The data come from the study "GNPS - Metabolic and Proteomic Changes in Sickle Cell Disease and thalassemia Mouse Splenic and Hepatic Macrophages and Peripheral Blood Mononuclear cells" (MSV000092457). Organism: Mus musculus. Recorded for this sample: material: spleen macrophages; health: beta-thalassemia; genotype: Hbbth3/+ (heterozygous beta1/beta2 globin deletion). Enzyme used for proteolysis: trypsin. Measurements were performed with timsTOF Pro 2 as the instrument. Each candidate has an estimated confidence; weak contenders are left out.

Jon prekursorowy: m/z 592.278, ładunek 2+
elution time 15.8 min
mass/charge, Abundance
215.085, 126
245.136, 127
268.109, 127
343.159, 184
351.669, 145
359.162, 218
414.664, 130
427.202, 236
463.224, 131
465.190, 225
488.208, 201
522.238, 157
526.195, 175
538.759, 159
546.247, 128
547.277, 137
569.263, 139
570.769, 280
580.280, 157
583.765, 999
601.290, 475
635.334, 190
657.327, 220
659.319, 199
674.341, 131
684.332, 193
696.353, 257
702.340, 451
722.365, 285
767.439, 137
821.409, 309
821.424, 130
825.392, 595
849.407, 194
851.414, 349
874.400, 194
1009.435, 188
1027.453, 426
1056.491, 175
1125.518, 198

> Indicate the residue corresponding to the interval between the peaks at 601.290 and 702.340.
Measured gap 101.050 versus residue mass 101.048: a match to threonine (T).

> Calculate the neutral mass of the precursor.
The m/z less the proton mass (1.00728), all multiplied by 2, is 1182.541 Da.

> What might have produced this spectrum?
RSDELTFC[Carbamidomethyl]R [firm]

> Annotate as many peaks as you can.
343.159 is b6-NH3++ | 351.669 is b6++ | 359.162 is b3+ | 465.190 is y3-NH3+ | 488.208 is b4+ | 522.238 is internal-LTFC[Carbamidomethyl] | 583.765 is prec-NH3++ | 601.290 is b5+ | 674.341 is a6+ | 684.332 is b6-H2O+ | 696.353 is y5+ | 702.340 is b6+ | 821.409 is a7+ | 825.392 is y6+ | 849.407 is b7+ | 1009.435 is b8+ | 1027.453 is y8+